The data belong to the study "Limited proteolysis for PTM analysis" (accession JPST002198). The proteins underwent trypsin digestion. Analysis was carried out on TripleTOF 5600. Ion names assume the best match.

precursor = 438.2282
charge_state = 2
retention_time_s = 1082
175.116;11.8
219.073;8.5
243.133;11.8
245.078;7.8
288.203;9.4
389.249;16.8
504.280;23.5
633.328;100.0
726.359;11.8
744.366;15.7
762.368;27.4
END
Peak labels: y1 +R 175.116; y2 +L 288.203; y3 +T 389.249; y4 +D 504.280; y5 +E 633.328; y6 +E 762.368; b2 +LE 243.133; y6-H2O 744.366; int ED 245.078
Peptide matches:
#1 LEEDTLR [very high]
Theoretical neutral mass: 874.4396 Da
Bonds covered: 6 of 6
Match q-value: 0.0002
Residues the ladder does not order: none